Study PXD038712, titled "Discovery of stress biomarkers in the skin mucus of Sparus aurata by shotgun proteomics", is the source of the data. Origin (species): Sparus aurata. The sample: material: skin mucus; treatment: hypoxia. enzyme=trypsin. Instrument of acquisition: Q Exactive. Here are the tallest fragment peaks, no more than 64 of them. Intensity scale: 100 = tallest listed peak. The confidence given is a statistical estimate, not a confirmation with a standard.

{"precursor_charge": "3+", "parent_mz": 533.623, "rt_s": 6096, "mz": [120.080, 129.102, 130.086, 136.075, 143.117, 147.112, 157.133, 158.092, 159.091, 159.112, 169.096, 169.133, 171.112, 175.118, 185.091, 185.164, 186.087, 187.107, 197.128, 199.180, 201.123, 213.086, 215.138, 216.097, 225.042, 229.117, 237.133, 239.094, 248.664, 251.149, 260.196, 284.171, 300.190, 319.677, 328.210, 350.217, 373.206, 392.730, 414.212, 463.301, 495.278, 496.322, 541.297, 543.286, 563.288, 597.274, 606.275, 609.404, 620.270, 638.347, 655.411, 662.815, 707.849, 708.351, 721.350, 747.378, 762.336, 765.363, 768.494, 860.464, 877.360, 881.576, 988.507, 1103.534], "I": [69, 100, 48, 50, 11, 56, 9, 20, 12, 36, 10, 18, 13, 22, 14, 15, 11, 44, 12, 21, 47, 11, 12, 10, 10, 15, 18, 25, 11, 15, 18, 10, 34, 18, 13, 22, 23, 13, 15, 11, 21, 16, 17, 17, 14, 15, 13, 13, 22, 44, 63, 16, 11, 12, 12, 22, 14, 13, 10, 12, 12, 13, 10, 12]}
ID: DPDRYTELLHVIK (almost certain, 99%)
Modifications: none
Calculated monoisotopic mass: 1597.8464 Da
Explained intensity: 28%
Organism: Sparus aurata
Interpreted peaks:
* 129.102 = y1-H2O
* 130.086 = y1-NH3
* 136.075 = imm. Y
* 147.112 = y1
* 185.091 = a2
* 213.086 = b2
* 248.664 = y4++
* 260.196 = y2
* 495.278 = y12+++
* 496.322 = y4
* 609.404 = y5
* 877.360 = b7
* 1103.534 = b9
Probable second peptide in the scan: SVLLPVLQAK, charge 2, m/z 534.35; its peaks: b2 187.107, b3 300.190, y6 655.411, y7 768.494, y8 881.576